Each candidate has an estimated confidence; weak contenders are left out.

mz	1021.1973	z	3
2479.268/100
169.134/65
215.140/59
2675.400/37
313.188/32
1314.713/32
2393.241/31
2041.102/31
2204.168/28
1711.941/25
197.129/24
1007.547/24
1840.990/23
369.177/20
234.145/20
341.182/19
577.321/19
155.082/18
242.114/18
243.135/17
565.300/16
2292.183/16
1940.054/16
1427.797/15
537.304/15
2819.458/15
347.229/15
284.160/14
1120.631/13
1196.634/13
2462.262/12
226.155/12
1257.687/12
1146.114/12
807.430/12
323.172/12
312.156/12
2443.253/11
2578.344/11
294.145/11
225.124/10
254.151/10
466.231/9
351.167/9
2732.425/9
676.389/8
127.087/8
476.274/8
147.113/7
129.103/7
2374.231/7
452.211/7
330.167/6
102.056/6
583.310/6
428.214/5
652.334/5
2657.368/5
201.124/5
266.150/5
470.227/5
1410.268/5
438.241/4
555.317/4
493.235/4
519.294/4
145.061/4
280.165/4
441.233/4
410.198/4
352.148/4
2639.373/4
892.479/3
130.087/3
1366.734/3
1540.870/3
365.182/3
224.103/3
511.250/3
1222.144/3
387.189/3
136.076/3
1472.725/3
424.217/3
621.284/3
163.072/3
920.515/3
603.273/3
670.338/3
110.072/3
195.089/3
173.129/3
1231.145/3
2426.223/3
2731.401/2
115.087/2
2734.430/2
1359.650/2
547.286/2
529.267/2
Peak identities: 102.056: a1, 110.072: Imm-H, 127.087: int. GP-CO, 129.103: y1-H2O, 130.087: y1-NH3, 136.076: Imm-Y, 145.061: int. SG, 147.113: y1, 155.082: int. GP, 169.134: int. PV-CO, 173.129: int. LS-CO, 195.089: int. GH, 197.129: int. PV, 201.124: int. LS, 215.140: a2, 224.103: int. SGP-H2O, 225.124: b2-H2O, 234.145: y2, 242.114: int. SGP, 243.135: b2, 254.151: int. GPV, 266.150: int. PVS-H2O, 284.160: int. PVS, 312.156: b3-H2O, 330.167: b3, 341.182: int. SGPV, 347.229: y3, 369.177: b4-H2O, 387.189: b4, 466.231: b5-H2O, 476.274: y4, 555.317: a6, 565.300: b6-H2O, 577.321: y5, 583.310: b6, 652.334: b7-H2O, 670.338: b7, 676.389: y6, 807.430: y7, 920.515: y8, 1007.547: y9, 1120.631: y10, 1146.114: y21^2, 1196.634: y22^2, 1231.145: y23-H2O^2, 1257.687: y11, 1314.713: y12, 1427.797: y13, 1540.870: y14, 1711.941: y16, 1840.990: y17, 1940.054: y18, 2041.102: y19, 2204.168: y20, 2374.231: y22-H2O, 2462.262: y23-NH3, 2479.268: y23, 2578.344: y24, 2675.400: y25, 2732.425: y26, 2819.458: y27
Rank 1: ELSGPVSTSYTVEGNLLGHISIMVTELSK
Certainty: secure, 99%
Mods: none
Elemental formula: C134H221N33O46S
Precursor error: +0.4 ppm
Intensity explained: 78%
Bond coverage: 26 of 28
Protein: 3'-5' exoribonuclease YhaM (yhaM, O07521)
Location: 200-228
Observed mass: 3060.570 Da
Residues whose order the peaks leave open: E1-L2, G14-N15

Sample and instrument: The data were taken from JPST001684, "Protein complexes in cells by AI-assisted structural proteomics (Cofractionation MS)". Species of origin: Bacillus subtilis subsp. subtilis str. 168. Sample details: strain: 168. Digestion was done with trypsin. Instrument | Q Exactive.